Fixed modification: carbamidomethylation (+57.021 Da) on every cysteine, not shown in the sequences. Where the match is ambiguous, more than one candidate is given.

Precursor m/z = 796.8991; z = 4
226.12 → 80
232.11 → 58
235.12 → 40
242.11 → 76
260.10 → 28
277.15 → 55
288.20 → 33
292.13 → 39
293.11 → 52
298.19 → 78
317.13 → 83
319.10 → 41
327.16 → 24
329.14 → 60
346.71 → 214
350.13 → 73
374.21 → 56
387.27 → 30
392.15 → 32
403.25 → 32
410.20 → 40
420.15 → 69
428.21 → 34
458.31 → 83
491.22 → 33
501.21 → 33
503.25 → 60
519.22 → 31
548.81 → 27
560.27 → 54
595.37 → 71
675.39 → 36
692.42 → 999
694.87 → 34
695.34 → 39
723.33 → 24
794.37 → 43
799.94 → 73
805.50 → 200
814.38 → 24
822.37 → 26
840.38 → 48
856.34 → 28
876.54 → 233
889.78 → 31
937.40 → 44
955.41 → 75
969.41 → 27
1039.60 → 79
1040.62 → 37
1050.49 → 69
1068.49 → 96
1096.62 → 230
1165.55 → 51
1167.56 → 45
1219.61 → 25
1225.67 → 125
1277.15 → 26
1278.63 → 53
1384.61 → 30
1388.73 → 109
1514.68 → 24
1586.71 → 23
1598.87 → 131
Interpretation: TTGCVLDSGDGVSHTVPIYEGYALPHAVIR (99%)
Modified residues: only the fixed ones | Chemical formula: C140H218N38O45S | Matched intensity: 75% | Cleavages seen: 15 of 29 | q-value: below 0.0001 | Observed mass: 3183.567 Da
Peak identities:
- y2, 288.20
- y3, 387.27
- y4, 458.31
- y5, 595.37
- y5(2+), 298.19
- y6, 692.42
- y6(2+), 346.71
- y7, 805.50
- y7(2+), 403.25
- y8, 876.54
- y9, 1039.60
- y10, 1096.62
- y10(2+), 548.81
- y11, 1225.67
- y12, 1388.73
- y12(2+), 694.87
- y14, 1598.87
- y14(2+), 799.94
- y23(2+), 1219.61
- b4, 420.15
- b5, 519.22
- b16, 1586.71
- y6-17, 675.39
- b3-18, 242.11
- b5-18, 501.21
- a5, 491.22
- int. PH, 235.12
- int. GYA, 292.13
- int. YE, 293.11
- int. GCV, 317.13
- int. TGC, 319.10
- int. GDGV, 329.14
- int. YEG, 350.13
- int. PIY, 374.21
- int. PIYE, 503.25
- int. PIYEG, 560.27

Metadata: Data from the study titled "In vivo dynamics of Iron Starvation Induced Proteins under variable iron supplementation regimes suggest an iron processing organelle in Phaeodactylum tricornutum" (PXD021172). Sample organism: Phaeodactylum tricornutum. Recorded for this sample: material: cells. The proteins were cleaved with trypsin. Mass spectrometer: Q Exactive Plus.